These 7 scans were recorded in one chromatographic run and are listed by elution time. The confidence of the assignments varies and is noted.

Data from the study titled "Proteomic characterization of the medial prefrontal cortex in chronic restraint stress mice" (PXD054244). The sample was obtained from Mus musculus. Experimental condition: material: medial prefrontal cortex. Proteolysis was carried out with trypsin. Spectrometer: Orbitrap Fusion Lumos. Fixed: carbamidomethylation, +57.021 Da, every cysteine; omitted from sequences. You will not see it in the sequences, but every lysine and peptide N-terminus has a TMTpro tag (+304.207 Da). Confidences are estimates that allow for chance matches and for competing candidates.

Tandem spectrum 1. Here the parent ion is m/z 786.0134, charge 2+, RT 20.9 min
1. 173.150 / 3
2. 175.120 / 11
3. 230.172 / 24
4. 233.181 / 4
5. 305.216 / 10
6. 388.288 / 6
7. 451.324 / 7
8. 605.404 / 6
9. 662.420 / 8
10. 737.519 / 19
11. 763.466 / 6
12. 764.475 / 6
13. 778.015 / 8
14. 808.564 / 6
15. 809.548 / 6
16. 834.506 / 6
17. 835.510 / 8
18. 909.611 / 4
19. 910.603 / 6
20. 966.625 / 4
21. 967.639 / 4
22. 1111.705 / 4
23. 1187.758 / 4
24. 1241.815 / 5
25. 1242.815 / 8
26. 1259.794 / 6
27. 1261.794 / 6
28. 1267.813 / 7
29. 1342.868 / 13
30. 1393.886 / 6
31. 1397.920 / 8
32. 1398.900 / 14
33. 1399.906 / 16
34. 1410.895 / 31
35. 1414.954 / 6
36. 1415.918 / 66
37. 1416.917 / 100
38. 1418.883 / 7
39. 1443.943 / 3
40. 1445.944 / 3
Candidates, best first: {"KATGPGK": "90%"}
Mass error: +6.3 ppm | Explained intensity: 16% | Cleavages seen: 5 of 6
Annotation:
ion	m/z
cleaved tag	305.216
y1	451.324
y3	605.404
y4	662.420
b1	737.519
y5	763.466
b2	808.564
y6	834.506
b3	909.611
b4	966.625

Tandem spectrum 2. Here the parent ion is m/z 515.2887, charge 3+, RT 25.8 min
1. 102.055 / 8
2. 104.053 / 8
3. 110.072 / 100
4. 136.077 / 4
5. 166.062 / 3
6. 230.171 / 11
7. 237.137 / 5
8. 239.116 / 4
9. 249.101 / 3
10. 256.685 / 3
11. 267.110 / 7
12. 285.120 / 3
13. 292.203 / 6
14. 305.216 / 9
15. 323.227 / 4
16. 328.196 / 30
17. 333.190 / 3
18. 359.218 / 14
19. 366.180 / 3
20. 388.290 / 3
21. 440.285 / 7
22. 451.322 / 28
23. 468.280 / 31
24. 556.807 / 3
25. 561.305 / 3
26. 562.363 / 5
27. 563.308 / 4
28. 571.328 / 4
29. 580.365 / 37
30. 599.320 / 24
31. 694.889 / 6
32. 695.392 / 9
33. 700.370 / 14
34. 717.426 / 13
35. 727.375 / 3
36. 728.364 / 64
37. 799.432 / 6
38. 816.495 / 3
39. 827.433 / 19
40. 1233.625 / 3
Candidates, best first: {"YMEVHEK": "99%"}
Mass error: +5.3 ppm | Explained intensity: 79% | Cleavages seen: 6 of 6 | Source protein: Tyrosine-protein phosphatase non-receptor type 23 (Ptpn23, Q6PB44)
Annotation:
ion	m/z
Imm-E	102.055
Imm-M	104.053
Imm-H	110.072
Imm-Y	136.077
int. VH	237.137
int. HE-CO	239.116
int. HE-H2O	249.101
int. HE	267.110
cleaved tag	305.216
y3 2+	359.218
int. EVH	366.180
a1	440.285
y1	451.322
b1	468.280
a2	571.328
y2	580.365
b2	599.320
a3	700.370
y3	717.426
b3	728.364
y4	816.495
b4	827.433

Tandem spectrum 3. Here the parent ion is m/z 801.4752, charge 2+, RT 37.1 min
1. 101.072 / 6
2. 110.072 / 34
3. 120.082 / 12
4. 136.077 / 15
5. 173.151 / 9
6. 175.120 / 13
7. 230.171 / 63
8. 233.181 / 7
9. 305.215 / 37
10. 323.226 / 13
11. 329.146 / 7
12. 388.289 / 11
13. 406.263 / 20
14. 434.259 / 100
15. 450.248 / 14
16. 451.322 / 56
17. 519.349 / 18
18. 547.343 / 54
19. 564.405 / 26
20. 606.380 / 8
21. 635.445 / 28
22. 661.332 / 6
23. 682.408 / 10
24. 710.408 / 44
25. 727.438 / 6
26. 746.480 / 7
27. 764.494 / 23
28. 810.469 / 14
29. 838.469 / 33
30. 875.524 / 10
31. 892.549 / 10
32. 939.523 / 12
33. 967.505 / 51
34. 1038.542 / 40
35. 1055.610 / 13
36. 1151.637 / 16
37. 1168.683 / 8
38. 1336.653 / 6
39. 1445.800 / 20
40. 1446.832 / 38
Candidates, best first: {"EIYQEALK": "99%"}
Mass error: +2.3 ppm | Explained intensity: 70% | Cleavages seen: 7 of 7 | Source protein: Tetratricopeptide repeat protein 19, mitochondrial (Ttc19, Q8CC21)
Annotation:
ion	m/z
Imm-Q	101.072
Imm-Y	136.077
cleaved tag	305.215
int. QEA	329.146
a1	406.263
b1	434.259
y1	451.322
a2	519.349
b2	547.343
y2	564.405
y3	635.445
a3	682.408
b3	710.408
y4-H2O	746.480
y4	764.494
a4	810.469
b4	838.469
y5-NH3	875.524
y5	892.549
b5	967.505
b6	1038.542
y6	1055.610
b7	1151.637
y7	1168.683

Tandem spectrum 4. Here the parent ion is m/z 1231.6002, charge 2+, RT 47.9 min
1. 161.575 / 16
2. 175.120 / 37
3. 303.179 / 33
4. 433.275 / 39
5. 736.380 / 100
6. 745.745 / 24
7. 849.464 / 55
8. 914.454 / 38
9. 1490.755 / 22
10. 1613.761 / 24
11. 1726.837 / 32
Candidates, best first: {"QSTDLPTGWEEAYTFEGAR": "90%"}
Mass error: +5.5 ppm | Explained intensity: 79% | Cleavages seen: 6 of 18 | Source protein: Pleckstrin homology domain containing, family A member 5 (Plekha5, E9Q6H8)
Annotation:
ion	m/z
y1	175.120
y3	303.179
b1	433.275
b4	736.380
b5	849.464
y8	914.454
y15	1726.837

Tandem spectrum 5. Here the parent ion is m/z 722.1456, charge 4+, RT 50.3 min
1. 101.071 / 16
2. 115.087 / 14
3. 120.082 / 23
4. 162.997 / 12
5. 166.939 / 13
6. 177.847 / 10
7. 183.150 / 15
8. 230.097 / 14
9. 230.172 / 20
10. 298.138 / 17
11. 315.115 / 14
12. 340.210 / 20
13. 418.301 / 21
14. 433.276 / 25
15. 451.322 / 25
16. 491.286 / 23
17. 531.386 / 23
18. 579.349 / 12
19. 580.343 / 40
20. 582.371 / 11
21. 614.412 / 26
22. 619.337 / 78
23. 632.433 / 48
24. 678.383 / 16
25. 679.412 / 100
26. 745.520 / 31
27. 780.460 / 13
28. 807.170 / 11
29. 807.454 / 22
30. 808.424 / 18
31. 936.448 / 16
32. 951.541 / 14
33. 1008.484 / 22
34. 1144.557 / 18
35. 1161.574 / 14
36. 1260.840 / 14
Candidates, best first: {"QFVQQQADLSIDSVELTPMK": "90%"}
Mass error: +1.1 ppm | Explained intensity: 36% | Cleavages seen: 8 of 19 | Source protein: Hyccin 2 (Hycc2, Q8C729)
Annotation:
ion	m/z
Imm-Q	101.071
Imm-F	120.082
y3 2+	340.210
b1	433.276
y1	451.322
b2	580.343
y2	582.371
b3	679.412
y4	780.460
b4	807.454

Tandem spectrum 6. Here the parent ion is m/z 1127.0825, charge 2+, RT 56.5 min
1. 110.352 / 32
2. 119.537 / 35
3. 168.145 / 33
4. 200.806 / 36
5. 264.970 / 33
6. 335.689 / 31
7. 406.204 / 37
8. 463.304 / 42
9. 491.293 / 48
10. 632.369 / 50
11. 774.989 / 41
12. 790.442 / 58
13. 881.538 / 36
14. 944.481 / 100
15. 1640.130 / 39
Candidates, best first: {"WLADYLQDNPIETSGAR": "60%"}
Annotation:
ion	m/z
a1	463.304
b1	491.293
b4	790.442
y9	944.481

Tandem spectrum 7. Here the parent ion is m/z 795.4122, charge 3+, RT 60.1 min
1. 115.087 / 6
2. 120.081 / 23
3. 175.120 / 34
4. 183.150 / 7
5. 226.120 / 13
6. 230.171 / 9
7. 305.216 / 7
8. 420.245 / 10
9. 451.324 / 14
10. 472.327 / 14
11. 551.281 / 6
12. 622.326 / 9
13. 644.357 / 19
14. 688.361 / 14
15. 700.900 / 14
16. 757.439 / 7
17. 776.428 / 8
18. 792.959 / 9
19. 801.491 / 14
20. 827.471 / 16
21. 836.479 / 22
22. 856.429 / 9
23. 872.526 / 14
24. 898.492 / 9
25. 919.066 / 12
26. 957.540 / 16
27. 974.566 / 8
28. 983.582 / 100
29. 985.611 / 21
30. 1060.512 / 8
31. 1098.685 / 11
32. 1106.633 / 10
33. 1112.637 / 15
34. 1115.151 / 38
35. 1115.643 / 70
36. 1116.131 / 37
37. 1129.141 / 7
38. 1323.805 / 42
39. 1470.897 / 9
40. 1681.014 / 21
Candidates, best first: {"DMAFSINQLYLYVMSER": "90%"}
Mass error: +11.4 ppm | Explained intensity: 15% | Cleavages seen: 6 of 16 | Source protein: Plexin-A2 (Plxna2, P70207)
Annotation:
ion	m/z
Imm-F	120.081
y1	175.120
cleaved tag	305.216
b1	420.245
b2	551.281
b3	622.326
b5	856.429
y8	1060.512
Likely co-fragmented peptide: DERPLFPQILASIELLAR/3 at m/z 795.80, with y4 472.327, y7 801.491, y8 872.526, y9 985.611, y12 1323.805, y15 1681.014